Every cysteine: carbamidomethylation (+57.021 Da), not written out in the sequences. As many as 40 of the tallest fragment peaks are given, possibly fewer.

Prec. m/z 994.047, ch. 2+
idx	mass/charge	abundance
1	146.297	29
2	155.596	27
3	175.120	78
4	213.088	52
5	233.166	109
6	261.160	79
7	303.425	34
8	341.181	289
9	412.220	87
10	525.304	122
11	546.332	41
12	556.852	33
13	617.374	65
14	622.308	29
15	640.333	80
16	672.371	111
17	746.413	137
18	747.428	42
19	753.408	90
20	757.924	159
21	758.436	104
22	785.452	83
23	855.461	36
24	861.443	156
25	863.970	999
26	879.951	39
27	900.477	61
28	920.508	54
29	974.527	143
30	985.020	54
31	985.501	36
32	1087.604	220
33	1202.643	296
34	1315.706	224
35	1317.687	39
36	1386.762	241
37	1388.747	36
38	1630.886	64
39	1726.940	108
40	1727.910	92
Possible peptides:
1. FLPDKAIDLIDEAGSKVR | 99%
Modified residues: none
Formula: C89H147N23O28
Calculated mass: 1986.0786 Da
Matched intensity: 84%
Bond coverage: 13 of 17
Protein's organism: Bacillus atrophaeus
Observed mass: 1986.079 Da
Stretches of unproven order: P3-D4, G14-V17
Fragment annotation: 175.12 y(1); 546.33 y(5); 617.37 y(6); 746.41 y(7); 861.44 y(8); 974.53 y(9); 1087.60 y(10); 1202.64 y(11); 1315.71 y(12); 1386.76 y(13); 757.92 y(14)^2+; 1726.94 y(16); 863.97 y(16)^2+; 920.51 y(17)^2+; 261.16 b(2); 672.37 b(6); 785.45 b(7); 900.48 b(8); 855.46 y(16)-NH3^2+; 233.17 a(2); 213.09 int(PD); 341.18 int(PDK); 412.22 int(PDKA); 525.30 int(PDKAI); 640.33 int(PDKAID)

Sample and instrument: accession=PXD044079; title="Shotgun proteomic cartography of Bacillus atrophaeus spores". Sample origin: Bacillus atrophaeus ATCC 9372. Sample details: strain: ATCC 9372; material: spores; extract: SDS-PAGE single band, trypsin digest. The protease used was trypsin. Note that the instrument was Q Exactive HF.